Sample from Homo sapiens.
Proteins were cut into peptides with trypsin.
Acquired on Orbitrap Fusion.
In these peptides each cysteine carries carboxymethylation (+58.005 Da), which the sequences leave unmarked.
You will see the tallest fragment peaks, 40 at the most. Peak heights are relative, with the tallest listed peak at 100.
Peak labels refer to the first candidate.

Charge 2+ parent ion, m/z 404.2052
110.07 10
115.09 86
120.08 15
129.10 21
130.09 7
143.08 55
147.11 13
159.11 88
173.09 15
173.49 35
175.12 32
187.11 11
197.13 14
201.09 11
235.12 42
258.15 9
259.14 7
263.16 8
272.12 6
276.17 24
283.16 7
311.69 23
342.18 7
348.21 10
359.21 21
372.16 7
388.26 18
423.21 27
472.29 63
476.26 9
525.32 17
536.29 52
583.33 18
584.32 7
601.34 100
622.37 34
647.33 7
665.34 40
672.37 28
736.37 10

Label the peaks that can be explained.
175.12: y_1 | 276.17: y_2 | 423.21: y_3 | 536.29: y_4 | 665.34: y_5 | 736.37: y_6 | 143.08: b_2 | 272.12: b_3 | 258.15: y_2-H2O | 259.14: y_2-NH3 | 359.21: y_3-CH4SO | 472.29: y_4-CH4SO | 601.34: y_5-CH4SO | 647.33: y_5-H2O | 672.37: y_6-CH4SO | 115.09: a_2

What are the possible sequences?
AAELM[Oxidation]TR, very strong

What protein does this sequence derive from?
Afadin (AFDN, P55196), residues 1074 to 1080.

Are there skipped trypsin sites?
No.

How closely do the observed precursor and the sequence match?
The calculated m/z comes out at 404.2051, for an error of +0.3 ppm.

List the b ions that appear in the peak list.
b2 and b3.